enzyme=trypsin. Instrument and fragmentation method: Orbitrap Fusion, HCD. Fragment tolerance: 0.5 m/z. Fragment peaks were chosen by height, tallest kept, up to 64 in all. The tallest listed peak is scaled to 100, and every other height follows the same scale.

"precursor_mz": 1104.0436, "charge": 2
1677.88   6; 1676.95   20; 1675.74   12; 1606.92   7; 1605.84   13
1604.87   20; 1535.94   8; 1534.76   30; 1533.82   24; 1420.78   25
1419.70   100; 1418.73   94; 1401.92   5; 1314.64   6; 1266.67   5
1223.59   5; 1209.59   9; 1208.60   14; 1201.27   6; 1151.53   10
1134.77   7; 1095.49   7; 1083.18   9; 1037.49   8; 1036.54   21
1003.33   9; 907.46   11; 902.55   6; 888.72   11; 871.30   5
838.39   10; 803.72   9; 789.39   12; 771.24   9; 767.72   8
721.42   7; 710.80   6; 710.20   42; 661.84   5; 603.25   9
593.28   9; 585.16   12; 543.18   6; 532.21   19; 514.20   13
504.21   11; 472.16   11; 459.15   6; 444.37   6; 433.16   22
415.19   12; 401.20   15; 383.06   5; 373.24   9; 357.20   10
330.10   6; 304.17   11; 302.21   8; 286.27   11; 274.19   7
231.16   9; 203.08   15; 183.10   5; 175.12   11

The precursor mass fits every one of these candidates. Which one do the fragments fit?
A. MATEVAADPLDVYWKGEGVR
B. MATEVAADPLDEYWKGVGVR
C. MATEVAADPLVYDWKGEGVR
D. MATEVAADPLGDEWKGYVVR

D, sequence MATEVAADPLGDEWKGYVVR.

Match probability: 0.99
Matched peaks:
- y(1) or a(2), 175.12
- b(2), 203.08
- y(2), 274.19
- b(3), 304.17
- y(3), 373.24
- b(4)-H2O, 415.19
- b(4), 433.16
- a(5), 504.21
- b(5)-H2O, 514.20
- b(5), 532.21
- b(6)-H2O, 585.16
- y(5), 593.28
- b(6), 603.25
- y(11)²⁺, 661.84
- y(12)²⁺, 710.20
- y(6), 721.42
- b(8)-H2O, 771.24
- b(8), 789.39
- y(15)²⁺, 838.39
- y(7), 907.46
- y(18)²⁺, 1003.33
- y(8), 1036.54
- y(8)+i, 1037.49
- y(9), 1151.53
- y(10), 1208.60
- y(10)+i, 1209.59
- y(12), 1418.73
- y(12)+i, 1419.70
- y(13), 1533.82
- y(14), 1604.87
- y(14)+i, 1605.84
- y(15), 1675.74